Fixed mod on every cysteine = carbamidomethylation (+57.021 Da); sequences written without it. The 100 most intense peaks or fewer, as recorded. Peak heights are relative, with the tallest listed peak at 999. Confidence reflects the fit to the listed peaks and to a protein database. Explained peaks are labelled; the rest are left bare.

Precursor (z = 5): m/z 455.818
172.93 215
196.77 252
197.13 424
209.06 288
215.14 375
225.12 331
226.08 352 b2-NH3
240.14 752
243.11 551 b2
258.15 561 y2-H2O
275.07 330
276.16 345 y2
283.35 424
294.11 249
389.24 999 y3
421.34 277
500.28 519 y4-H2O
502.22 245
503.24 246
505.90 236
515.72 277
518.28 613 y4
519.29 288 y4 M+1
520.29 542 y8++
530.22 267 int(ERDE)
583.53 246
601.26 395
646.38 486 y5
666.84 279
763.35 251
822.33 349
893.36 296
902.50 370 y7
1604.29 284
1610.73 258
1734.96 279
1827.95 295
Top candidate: NQTAERDEYEHQQKELEK
Certainty: strong, 90%
Other possibilities: none
Elemental formula: C94H147N29O37 | Monoisotopic mass: 2274.0513 Da | Explained intensity: 43% | Cleavages seen: 7 of 17 | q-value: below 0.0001 | Measured neutral mass: 2274.054 Da | Stretches of unproven order: N1-Q2, T3-E10, E17-K18

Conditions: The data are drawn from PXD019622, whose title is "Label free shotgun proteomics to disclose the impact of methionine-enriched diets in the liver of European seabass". Sample species: Dicentrarchus labrax. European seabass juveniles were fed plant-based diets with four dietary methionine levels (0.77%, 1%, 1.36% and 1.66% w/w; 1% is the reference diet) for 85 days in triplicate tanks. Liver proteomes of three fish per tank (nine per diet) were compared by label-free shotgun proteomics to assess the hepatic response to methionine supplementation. The proteins had been digested by trypsin. Data were collected on Q Exactive.